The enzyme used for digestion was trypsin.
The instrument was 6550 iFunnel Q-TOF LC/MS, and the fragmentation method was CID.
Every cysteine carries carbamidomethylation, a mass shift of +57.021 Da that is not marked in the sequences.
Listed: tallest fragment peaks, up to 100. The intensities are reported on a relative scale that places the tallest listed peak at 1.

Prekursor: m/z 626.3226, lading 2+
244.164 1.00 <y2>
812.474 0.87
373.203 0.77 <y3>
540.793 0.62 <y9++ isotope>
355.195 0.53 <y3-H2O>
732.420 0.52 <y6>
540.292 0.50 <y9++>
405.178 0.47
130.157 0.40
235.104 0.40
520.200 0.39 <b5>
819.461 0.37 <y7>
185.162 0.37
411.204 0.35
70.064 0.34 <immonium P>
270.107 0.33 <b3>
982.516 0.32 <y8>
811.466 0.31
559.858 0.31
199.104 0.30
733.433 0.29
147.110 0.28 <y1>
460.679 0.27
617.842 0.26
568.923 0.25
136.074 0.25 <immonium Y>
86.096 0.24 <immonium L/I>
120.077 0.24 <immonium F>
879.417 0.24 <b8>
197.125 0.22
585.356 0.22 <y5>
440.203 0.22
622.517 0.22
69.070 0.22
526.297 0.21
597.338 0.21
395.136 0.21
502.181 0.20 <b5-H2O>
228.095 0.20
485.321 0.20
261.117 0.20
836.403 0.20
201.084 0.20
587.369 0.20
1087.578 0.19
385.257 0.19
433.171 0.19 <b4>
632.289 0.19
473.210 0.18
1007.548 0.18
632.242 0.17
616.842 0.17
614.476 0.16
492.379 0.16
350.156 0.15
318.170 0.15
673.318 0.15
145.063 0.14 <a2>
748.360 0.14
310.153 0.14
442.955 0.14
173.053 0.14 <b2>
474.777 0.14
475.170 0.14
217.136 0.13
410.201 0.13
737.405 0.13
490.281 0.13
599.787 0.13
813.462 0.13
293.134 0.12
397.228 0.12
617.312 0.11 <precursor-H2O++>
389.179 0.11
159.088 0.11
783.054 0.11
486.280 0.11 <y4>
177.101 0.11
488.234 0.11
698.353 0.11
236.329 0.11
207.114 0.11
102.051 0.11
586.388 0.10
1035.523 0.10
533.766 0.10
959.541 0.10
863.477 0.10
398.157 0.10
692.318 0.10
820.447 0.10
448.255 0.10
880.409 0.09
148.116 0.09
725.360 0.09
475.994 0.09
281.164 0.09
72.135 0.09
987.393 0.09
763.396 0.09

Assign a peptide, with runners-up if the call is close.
{"DGPYSFVIEPK": "90%"}